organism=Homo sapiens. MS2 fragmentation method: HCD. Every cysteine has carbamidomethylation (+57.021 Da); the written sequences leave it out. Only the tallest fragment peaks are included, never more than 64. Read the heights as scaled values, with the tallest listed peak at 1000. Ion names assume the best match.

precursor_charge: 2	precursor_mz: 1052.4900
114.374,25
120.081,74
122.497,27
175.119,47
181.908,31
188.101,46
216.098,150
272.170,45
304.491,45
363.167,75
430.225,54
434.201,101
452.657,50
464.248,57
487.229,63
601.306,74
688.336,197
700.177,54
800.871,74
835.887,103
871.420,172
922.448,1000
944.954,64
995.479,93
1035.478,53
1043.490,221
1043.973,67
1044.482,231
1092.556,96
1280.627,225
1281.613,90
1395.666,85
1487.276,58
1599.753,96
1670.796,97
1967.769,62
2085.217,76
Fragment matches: {"immonium F": 120.081, "y1": 175.119, "a2": 188.101, "b2": 216.098, "b3": 363.167, "b4": 434.201, "y4": 464.248, "b5-H2O": 487.229, "y5": 601.306, "y6": 688.336, "y16++": 835.887, "y17++": 871.420, "y8": 922.448, "y18++": 944.954, "y19++": 995.479, "precursor-H2O++": 1043.490, "precursor-NH3++": 1043.973, "y10": 1092.556, "y12": 1280.627, "y13": 1395.666, "y15": 1599.753, "y16": 1670.796}
Possible sequences:
#1 NTFAAGFN[+0.9840]STGLPHSHSTTR (high, 99%)
Modifications: deamidation on N8 | Formula: C90H134N28O31 | Mass error: -5.5 ppm | Source protein: Neuroligin-3 (NLGN3, Q9NZ94) | Protein positions: 828-847 | Species: Homo sapiens | Measured neutral mass: 2102.965 Da | Order not fixed by the main ion series: G6-F7, S9-T10, G11-L12, P13-H14, S17-T19